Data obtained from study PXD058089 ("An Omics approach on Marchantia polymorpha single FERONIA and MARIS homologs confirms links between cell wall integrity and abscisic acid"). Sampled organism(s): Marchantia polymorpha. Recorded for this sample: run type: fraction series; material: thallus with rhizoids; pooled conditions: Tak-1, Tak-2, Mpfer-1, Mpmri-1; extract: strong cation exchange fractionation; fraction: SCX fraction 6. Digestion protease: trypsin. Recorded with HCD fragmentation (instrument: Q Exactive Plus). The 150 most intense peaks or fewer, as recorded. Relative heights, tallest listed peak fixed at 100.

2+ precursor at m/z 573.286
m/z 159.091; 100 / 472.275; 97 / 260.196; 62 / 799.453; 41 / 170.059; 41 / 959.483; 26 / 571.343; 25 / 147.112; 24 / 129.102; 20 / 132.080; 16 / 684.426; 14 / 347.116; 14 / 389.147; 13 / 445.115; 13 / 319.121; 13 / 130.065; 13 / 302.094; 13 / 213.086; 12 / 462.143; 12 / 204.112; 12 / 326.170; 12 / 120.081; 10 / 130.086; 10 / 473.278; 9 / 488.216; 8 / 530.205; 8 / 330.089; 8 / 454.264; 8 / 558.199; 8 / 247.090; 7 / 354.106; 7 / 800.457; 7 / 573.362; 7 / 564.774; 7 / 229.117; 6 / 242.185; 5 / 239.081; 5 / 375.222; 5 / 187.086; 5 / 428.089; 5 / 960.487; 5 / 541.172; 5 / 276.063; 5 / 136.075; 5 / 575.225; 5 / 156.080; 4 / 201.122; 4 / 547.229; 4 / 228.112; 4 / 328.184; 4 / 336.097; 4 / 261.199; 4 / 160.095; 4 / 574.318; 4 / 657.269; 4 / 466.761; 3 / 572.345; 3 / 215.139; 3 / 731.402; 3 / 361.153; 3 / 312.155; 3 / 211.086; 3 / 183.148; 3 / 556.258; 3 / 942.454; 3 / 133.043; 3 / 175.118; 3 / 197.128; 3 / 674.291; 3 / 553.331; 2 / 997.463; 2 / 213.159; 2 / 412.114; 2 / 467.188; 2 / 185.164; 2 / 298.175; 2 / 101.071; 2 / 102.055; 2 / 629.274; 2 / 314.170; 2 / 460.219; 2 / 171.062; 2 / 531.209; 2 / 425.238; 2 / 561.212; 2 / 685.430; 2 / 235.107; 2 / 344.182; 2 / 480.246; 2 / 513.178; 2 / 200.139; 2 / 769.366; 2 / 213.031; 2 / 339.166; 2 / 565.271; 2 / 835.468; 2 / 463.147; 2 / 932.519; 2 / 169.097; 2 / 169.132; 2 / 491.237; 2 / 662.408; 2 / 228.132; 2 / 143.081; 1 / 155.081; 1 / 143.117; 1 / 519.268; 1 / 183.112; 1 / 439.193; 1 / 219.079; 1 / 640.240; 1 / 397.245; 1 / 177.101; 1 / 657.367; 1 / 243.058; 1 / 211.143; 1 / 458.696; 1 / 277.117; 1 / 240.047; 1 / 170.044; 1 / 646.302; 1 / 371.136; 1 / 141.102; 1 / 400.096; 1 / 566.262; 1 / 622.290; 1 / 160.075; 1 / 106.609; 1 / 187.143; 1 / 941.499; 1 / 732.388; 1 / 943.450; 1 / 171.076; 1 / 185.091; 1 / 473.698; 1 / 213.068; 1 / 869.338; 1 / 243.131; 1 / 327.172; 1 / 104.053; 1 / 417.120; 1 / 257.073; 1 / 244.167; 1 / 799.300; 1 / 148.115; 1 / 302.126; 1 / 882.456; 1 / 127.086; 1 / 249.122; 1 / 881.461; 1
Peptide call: WC(cam)DIVPDLK
Confidence in the match: secure, 99%
Competing matches: none
PTMs: carbamidomethylation on C2
Cleavages seen: 8 of 8
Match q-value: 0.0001
Precursor neutral mass: 1144.557 Da
Residues whose order the peaks leave open: none
Peak labels:
- y1-18, 129.10
- y1-17, 130.09
- imm. C(cam), 133.04
- y1, 147.11
- y1 13C, 148.12
- imm. W, 159.09
- imm. W 13C, 160.10
- internal VP-28, 169.13
- internal PD-28, 185.09
- internal IV-28, 185.16
- internal VP, 197.13
- internal DI-28, 201.12
- internal PD, 213.09
- internal IV, 213.16
- internal DI, 229.12
- y2-18, 242.19
- y2, 260.20
- y2 13C, 261.20
- internal C(cam)D, 276.06
- internal VPD, 312.16
- a2, 319.12
- internal PDL, 326.17
- internal PDL 13C, 327.17
- internal DIV, 328.18
- b2, 347.12
- y3, 375.22
- internal C(cam)DI, 389.15
- internal DIVP, 425.24
- y4-18, 454.26
- b3, 462.14
- b3 13C, 463.15
- y4, 472.28
- y4 13C, 473.28
- y8^2, 480.25
- internal C(cam)DIV, 488.22
- a4, 547.23
- y5-18, 553.33
- prec-17^2, 564.77
- prec-17^2 13C, 565.27
- y5, 571.34
- y5 13C, 572.35
- b4, 575.23
- a5, 646.30
- b5, 674.29
- y6, 684.43
- y6 13C, 685.43
- y7, 799.45
- y7 13C, 800.46
- y8-17, 942.45
- y8-17 13C, 943.45
- y8, 959.48
- y8 13C, 960.49